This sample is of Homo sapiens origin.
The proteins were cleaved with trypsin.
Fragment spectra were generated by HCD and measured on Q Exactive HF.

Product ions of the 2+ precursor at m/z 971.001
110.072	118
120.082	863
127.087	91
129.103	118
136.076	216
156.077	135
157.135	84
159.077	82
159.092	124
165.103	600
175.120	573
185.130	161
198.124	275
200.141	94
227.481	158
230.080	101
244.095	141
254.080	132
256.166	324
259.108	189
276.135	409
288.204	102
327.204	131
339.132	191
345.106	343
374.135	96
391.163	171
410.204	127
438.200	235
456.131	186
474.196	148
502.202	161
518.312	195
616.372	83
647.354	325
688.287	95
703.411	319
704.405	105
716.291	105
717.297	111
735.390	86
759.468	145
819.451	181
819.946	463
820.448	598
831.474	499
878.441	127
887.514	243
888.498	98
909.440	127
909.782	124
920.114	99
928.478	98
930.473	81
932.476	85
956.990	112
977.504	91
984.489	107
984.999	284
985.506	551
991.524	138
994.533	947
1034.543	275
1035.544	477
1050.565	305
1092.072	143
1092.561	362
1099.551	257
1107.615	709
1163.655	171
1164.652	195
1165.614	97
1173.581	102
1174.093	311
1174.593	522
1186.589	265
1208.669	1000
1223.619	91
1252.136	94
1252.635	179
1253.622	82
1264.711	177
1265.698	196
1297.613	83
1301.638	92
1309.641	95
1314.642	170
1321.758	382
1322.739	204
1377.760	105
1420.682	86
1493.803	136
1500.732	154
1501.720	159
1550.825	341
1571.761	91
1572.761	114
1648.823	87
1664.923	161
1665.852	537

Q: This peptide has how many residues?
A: It contains 16 residues.

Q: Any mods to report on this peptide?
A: Yes, report carbamidomethylation on D5.

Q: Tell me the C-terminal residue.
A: R, arginine.

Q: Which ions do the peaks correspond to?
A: imm. F at 120.082 | imm. Y at 136.076 | y1 at 175.120 | b2-NH3 at 259.108 | b2 at 276.135 | y2 at 288.204 | int DGD[+57.0215] at 345.106 | b3-NH3 at 374.135 | b3 at 391.163 | y6 at 703.411 | b6-NH3 at 716.291 | y7 at 831.474 | y8-NH3 at 977.504 | y8 at 994.533 | y9 at 1107.615 | y10 at 1208.669 | y11 at 1321.758 | y12 at 1493.803 | y13 at 1550.825 | y14-NH3 at 1648.823 | y14 at 1665.852

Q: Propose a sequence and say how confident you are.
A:
1. FQDGD[+57.0215]LTLYQSNTILR (prob. 90%)

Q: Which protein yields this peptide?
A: Glutathione S-transferase P (GSTP1, P09211), residues 56 to 71.